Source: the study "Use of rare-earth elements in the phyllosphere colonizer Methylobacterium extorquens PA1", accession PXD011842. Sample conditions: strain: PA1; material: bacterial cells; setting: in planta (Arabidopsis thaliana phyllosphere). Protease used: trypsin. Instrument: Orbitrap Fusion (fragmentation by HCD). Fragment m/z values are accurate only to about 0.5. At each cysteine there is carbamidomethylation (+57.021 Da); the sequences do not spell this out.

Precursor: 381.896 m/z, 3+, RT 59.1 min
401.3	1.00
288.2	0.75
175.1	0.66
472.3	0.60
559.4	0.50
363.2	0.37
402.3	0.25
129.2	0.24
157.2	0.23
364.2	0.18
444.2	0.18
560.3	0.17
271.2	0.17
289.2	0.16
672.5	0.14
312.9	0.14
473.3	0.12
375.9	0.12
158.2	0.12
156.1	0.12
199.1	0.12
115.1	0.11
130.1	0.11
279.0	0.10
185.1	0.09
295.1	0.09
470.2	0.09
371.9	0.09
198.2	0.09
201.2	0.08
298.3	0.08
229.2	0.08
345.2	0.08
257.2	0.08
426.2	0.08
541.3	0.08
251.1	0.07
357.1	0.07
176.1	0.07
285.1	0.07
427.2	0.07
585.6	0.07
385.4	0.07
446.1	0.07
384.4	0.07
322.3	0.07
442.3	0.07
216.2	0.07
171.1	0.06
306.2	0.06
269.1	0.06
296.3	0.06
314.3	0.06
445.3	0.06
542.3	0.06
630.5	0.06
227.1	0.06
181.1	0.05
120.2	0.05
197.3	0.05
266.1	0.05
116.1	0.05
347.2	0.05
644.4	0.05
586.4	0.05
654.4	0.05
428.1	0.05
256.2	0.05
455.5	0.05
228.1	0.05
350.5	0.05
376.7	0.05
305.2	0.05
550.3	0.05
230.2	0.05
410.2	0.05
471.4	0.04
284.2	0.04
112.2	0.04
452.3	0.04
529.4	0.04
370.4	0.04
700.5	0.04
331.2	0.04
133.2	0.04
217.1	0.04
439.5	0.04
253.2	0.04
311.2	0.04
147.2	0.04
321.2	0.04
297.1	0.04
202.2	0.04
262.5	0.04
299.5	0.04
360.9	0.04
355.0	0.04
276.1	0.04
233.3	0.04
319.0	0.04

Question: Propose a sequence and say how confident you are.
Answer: {"DSKIDLALLR": "99%"}

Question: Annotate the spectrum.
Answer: 157.2 -> y1-H2O or b3-H2O++; 175.1 -> y1; 185.1 -> b2-H2O; 201.2 -> y3++; 271.2 -> b5-H2O++ or y2-NH3; 288.2 -> y2; 331.2 -> b3; 363.2 -> b7-H2O++; 375.9 -> precursor-H2O+++; 401.3 -> y3; 402.3 -> y3 isotope; 444.2 -> b4; 445.3 -> b4 isotope; 472.3 -> y4; 473.3 -> y4 isotope; 559.4 -> b5; 560.3 -> b5 isotope; 672.5 -> b6

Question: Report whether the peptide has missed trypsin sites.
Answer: No cut occurred after K3, so the count is 1.

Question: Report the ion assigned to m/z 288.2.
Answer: m/z: 288.2 | Ion: y2 | Description: the last 2 residues (LR), charge 1+

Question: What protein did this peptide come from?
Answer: Probable periplasmic serine endoprotease DegP-like (KEC54_14970, A0AAX3W8X0), residues 164 to 173; the same sequence is also encoded elsewhere (other genes: 2).

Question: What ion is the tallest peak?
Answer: m/z 401.3 is y3: the last 3 residues (LLR), charge 1+.